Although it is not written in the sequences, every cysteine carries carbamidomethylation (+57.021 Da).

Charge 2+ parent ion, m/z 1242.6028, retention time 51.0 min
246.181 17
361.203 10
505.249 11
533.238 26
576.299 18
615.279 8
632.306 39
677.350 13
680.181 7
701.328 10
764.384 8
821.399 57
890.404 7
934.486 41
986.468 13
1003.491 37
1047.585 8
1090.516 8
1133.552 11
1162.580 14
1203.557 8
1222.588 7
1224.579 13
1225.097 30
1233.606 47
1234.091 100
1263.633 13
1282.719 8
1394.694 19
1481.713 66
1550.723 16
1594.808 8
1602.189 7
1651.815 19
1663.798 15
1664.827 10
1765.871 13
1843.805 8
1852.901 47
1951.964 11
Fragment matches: y2 at 246.181, y3 at 361.203, b5 at 533.238, y5 at 576.299, b6-NH3 at 615.279, b6 at 632.306, y6 at 677.350, b7-H2O at 701.328, y7 at 764.384, y8 at 821.399, b9 at 890.404, y9 at 934.486, b10-NH3 at 986.468, b10 at 1003.491, y10 at 1047.585, b11 at 1090.516, y22(2+) at 1133.552, y11 at 1162.580, b12-H2O at 1203.557, precursor-H2O(2+) at 1233.606, precursor-NH3(2+) at 1234.091, y12 at 1263.633, y13 at 1394.694, y14 at 1481.713, b15 at 1550.723, y15 at 1594.808, y16 at 1651.815, b16 at 1663.798, y17 at 1765.871, y18 at 1852.901, y19 at 1951.964
Proposed peptide: MSSNIVSNGISMTDILGSTSQDVK (99%)
Mods: none
Formula: C101H174N28O40S2
Theoretical neutral mass: 2483.1884 Da
Bonds covered: 18 of 23
Measured neutral mass: 2483.191 Da

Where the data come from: Conditions of this sample: run type: standard. Which fragmentation method? HCD. Origin: chemical peptide synthesis.